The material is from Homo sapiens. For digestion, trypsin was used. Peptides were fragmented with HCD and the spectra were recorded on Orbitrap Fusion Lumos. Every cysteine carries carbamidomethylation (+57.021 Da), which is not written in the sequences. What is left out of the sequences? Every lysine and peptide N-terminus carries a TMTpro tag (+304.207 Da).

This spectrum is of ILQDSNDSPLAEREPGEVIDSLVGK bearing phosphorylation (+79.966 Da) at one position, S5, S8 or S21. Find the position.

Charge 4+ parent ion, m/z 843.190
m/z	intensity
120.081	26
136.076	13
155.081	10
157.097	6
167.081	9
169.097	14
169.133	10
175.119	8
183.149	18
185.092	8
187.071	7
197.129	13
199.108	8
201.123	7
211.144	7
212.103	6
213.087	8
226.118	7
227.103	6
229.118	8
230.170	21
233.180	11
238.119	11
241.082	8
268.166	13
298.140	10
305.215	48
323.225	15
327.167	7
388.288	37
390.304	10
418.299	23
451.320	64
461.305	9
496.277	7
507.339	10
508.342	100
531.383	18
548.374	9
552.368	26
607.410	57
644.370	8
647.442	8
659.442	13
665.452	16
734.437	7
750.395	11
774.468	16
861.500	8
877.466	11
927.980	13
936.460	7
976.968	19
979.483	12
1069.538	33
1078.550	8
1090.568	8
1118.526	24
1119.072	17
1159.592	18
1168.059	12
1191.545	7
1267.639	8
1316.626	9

The modification must be on S8, not on S5, to fit b5 at 861.500 and b7 at 1090.568. S8 accounts for b14²⁺ at 976.968, b17²⁺ at 1118.526 and b18²⁺ at 1168.059, which S21 cannot do. The answer is S8, corresponding to ILQDSNDS(ph)PLAEREPGEVIDSLVGK.

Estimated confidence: 99%
Fragment annotation: {"155.081": "internal PG", "157.097": "internal VG", "183.149": "internal PL-CO", "187.071": "internal GE", "199.108": "internal EP-CO", "201.123": "internal SL", "211.144": "internal PL", "227.103": "internal EP", "229.118": "internal EV", "305.215": "tag ion", "390.304": "a1", "418.299": "b1", "451.320": "y1", "496.277": "internal PGEVI", "508.342": "y2", "531.383": "b2", "607.410": "y3", "659.442": "b3", "774.468": "b4", "861.500": "b5", "927.980": "b14-H3PO4²⁺", "976.968": "b14²⁺", "1069.538": "b17-H3PO4²⁺", "1090.568": "b7", "1118.526": "b17²⁺", "1119.072": "b18-H3PO4²⁺", "1159.592": "b8-H3PO4", "1168.059": "b18²⁺", "1316.626": "b21-H2O²⁺"}